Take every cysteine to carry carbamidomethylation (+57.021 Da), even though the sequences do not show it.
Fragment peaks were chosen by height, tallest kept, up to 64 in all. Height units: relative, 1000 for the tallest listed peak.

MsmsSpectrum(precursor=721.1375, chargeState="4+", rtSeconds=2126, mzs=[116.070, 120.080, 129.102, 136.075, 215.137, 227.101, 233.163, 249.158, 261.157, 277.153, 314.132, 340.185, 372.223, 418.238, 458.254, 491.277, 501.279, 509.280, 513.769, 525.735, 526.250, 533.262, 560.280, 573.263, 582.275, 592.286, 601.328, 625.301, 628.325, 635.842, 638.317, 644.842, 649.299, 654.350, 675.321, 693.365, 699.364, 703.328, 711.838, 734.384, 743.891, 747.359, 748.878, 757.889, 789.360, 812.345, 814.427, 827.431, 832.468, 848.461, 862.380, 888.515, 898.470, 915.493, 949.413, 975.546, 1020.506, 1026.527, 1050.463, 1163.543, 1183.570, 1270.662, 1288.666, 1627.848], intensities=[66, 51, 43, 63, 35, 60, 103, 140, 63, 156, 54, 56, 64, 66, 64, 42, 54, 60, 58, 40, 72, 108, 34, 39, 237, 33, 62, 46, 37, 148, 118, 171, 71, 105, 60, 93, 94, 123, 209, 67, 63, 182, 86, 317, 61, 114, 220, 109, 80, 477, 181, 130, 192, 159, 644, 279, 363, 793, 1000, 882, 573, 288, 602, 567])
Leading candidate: KLPVHALESPESPELPAGFKPAASAQIP (highly likely, 90%)
Mods: none
Molecular formula: C132H209N33O39
Calculated mass: 2880.5385 Da
Bonds covered: 9 of 27
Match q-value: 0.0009
Measured neutral mass: 2880.521 Da
Order taken from the database: K1-E8, P10-E11, P16-A17, G18-I27
What each peak is: 116.070 y1; 120.080 F immonium; 314.132 internal-ESP; 340.185 y3-NH3; 501.279 internal-PAGFK; 601.328 b11^2; 635.842 b12-H2O^2; 644.842 b12^2; 693.365 b13^2; 748.878 b14-H2O^2; 757.889 b14^2; 814.427 b15^2; 888.515 b8; 898.470 b17^2; 975.546 b9; 1270.662 b12-H2O; 1288.666 b12; 1627.848 b15

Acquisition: This sample is of Polytomella sp. SAG 198.80 origin. Recorded for this sample: strain: SAG 198.80; material: cells; medium: HAP medium with acetate (1 gC/L); time: exponential growth phase. The enzyme used for digestion was trypsin. Measurements were performed with Q Exactive HF as the instrument.